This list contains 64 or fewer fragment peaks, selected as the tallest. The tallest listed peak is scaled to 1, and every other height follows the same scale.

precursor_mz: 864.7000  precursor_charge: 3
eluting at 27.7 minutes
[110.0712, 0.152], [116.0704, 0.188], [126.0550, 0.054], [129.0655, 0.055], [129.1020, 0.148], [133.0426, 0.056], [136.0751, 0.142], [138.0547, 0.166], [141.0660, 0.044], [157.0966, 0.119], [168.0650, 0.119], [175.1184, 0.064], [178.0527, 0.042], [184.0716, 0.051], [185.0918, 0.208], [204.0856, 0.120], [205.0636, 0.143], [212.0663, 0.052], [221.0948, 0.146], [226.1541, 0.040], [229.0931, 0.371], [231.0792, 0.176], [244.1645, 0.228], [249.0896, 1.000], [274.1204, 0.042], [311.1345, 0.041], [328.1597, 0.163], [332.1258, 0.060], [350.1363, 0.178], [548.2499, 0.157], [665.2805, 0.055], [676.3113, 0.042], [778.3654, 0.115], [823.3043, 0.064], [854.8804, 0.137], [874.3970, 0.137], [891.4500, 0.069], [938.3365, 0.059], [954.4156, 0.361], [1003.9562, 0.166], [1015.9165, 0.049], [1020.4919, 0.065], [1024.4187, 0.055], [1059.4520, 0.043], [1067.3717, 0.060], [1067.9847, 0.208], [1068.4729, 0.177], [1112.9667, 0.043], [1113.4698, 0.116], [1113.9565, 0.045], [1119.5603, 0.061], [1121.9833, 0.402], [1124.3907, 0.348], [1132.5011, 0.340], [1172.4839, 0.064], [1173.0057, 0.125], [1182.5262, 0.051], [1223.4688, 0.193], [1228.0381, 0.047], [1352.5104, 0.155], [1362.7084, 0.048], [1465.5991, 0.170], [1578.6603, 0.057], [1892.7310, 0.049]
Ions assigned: 244.1645 = y2 | 548.2499 = y5 | 823.3043 = y7 | 938.3365 = y8 | 1067.3717 = y9 | 1124.3907 = y10 | 1223.4688 = y11 | 1352.5104 = y12 | 1465.5991 = y13 | 1578.6603 = y14 | 1121.9833 = y20 2+ | 1172.4839 = y21 2+ | 249.0896 = b2 | 350.1363 = b3 | 129.1020 = y1-H2O | 226.1541 = y2-H2O | 157.0966 = y3-H2O 2+ | 1112.9667 = y20-H2O 2+ | 1113.4698 = y20-NH3 2+ | 185.0918 = b2-CH4SO | 231.0792 = b2-H2O | 332.1258 = b3-H2O | 676.3113 = b12-H2O 2+ | 221.0948 = a2 | 665.2805 = internal-PVC[+57.0215]GNH | 110.0712 = imm H | 133.0426 = imm C(cam)
Match: M[+15.9949]TTPVC[+57.0215]GNHLLEVGEDC[+57.0215]DC[+57.0215]GSPK [high, 99%]
Chemical formula: C103H166N30O40S4 | Calculated monoisotopic mass: 2591.0760 Da | Explained intensity: 52% | Bond coverage: 12 of 22 | Species: Homo sapiens | Precursor neutral mass: 2591.078 Da | Order not fixed by the main ion series: M1-T2, P4-H9, C17-D18, C19-S21, P22-K23

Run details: Sample source (organism): Homo sapiens. Which fragmentation method? HCD.